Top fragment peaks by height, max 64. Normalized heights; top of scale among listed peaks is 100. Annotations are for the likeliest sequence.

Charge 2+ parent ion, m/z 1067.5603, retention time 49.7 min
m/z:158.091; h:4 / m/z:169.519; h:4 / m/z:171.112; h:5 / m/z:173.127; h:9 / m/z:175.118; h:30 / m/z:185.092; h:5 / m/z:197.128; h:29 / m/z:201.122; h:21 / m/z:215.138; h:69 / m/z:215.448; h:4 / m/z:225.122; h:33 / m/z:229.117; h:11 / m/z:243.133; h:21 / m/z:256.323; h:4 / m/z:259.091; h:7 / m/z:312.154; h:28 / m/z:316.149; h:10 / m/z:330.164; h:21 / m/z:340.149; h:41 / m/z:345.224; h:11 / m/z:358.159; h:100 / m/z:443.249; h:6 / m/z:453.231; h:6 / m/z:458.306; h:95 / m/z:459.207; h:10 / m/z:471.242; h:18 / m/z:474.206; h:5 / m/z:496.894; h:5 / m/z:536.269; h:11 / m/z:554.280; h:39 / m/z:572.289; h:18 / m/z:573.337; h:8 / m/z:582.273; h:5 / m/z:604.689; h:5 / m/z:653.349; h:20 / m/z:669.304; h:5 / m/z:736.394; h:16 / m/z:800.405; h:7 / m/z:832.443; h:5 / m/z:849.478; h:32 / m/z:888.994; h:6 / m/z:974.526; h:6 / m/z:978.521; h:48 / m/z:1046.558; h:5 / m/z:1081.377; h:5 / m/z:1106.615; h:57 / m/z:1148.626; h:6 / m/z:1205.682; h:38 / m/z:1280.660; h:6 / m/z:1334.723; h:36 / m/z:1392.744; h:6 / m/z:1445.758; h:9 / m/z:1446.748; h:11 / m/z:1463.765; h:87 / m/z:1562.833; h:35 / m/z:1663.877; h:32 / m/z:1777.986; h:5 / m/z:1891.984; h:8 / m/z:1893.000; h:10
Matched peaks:
175.118: y1 +R
345.224: y3 +GI
458.306: y4 +L
573.337: y5 +D
736.394: y6 +Y
849.478: y7 +L
978.521: y8 +E
1106.615: y9 +K
1205.682: y10 +V
1334.723: y11 +E
1463.765: y12 +E
1562.833: y13 +V
1663.877: y14 +T
832.443: y14 2+
888.994: y15 2+ +L
1891.984: y16 +D
243.133: b2 +(ac)-SI
358.159: b3 +D
471.242: b4 +L
572.289: b5 +T
800.405: b7 +VE
158.091: y1-NH3
1445.758: y12-H2O
1446.748: y12-NH3
225.122: b2-H2O
340.149: b3-H2O
453.231: b4-H2O
554.280: b5-H2O
653.349: b6-H2O
215.138: a2
330.164: a3
443.249: a4
171.112: int(LG)
173.127: int(TV-CO)
201.122: int(TV)
229.117: int(ID)
259.091: int(EE)
459.207: int(TVEE)
1893.000: y16 13C
Leading candidate: (ac)-SIDLTVEEVKELYDLGIR
Confidence: 85%
Modified residues: acetylation on the N-terminus
Formula: C95H156N22O33
Theoretical neutral mass: 2133.1205 Da
Explained intensity: 87%
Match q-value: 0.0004
Protein: Delta-aminolevulinic acid dehydratase (Fjoh_0957, A5FLC6)
Location: 56-73

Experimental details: The sample was obtained from Flavobacterium johnsoniae UW101. Proteolytic enzyme: trypsin. MS used: Orbitrap Fusion Lumos.